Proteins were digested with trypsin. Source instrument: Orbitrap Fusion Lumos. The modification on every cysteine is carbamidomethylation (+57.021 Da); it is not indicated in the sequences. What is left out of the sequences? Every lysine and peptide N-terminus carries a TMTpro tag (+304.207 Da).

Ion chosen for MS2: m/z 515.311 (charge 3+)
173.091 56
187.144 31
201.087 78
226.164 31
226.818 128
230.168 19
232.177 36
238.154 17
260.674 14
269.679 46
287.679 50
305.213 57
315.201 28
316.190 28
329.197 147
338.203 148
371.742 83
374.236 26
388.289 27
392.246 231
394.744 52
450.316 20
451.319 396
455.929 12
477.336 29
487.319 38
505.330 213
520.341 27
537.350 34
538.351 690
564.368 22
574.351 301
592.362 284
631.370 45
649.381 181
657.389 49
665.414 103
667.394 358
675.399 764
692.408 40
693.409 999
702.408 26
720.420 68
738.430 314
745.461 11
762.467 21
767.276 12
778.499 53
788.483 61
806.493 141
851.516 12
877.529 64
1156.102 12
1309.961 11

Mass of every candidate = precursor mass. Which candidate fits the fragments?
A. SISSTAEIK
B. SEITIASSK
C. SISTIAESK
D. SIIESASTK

The peptide is SISTIAESK (C).

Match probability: 99%
Peak labels:
mz,ion
451.319,y1
226.164,y1^2+
538.351,y2
269.679,y2^2+
667.394,y3
738.430,y4
851.516,y5
392.246,b1
505.330,b2
592.362,b3
693.409,b4
806.493,b5
877.529,b6
520.341,y2-18
260.674,y2-18^2+
649.381,y3-18
720.420,y4-18
487.319,b2-18
574.351,b3-18
675.399,b4-18
788.483,b5-18
477.336,a2
564.368,a3
665.414,a4
778.499,a5
173.091,int AE-28
201.087,int AE
305.213,cleaved tag